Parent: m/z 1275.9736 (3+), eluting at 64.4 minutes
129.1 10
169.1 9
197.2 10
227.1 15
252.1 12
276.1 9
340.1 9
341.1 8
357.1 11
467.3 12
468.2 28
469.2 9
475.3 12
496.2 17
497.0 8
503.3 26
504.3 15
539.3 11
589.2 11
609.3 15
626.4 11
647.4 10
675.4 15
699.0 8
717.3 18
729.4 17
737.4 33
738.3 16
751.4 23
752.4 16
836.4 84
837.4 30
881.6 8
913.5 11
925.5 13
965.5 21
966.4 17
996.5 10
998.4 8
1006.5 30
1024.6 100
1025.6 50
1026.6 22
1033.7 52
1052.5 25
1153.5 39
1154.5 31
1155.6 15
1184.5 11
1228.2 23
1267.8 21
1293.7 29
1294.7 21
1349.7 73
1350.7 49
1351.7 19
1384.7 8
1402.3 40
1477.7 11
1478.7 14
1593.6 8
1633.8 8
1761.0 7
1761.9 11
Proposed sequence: SSVKTPEPVVPTAPELQPSTSTDQPVTSEPTYQATR
Certainty: 90%
Also possible: none close
Modifications: none
Formula: C165H265N43O61
Monoisotopic mass: 3824.8956 Da
Error: +0.9 ppm
Share of listed intensity explained: 59%
Protein match: Mediator of DNA damage checkpoint protein 1 (MDC1, Q14676)
Position in protein: 1235-1270
Residues the ladder does not order: S1-T5, P6-E7, P8-V9, P11-A13, P14-Q17, P18-D23, P25-V26, P30-Y32, Q33-A34, T35-R36
Fragment ions: 252.1 b5++; 276.1 y2+; 475.3 y4+; 503.3 b5+; 647.4 b13++; 675.4 y12++; 729.4 b7+; 836.4 y7+; 837.4 y7+ 13C; 925.5 b9+; 965.5 y8+; 966.4 y8+ 13C; 996.5 a10+; 1006.5 b10-H2O+; 1024.6 b10+; 1025.6 b10+ 13C; 1033.7 y19++; 1052.5 y9+; 1153.5 y10+; 1154.5 y10+ 13C; 1293.7 b13+; 1294.7 b13+ 13C; 1349.7 y12+; 1350.7 y12+ 13C; 1477.7 y13+; 1761.0 b17+

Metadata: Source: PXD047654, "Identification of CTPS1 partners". The sample was obtained from Homo sapiens. The sample: strain: HEK293T; material: cells; extract: GFP-Trap immunoprecipitate, on-bead tryptic digest. Peptides were produced with trypsin as the protease. How were the spectra acquired? On Orbitrap Fusion, using HCD. Low-resolution MS/MS; allow 0.5 m/z on fragment masses.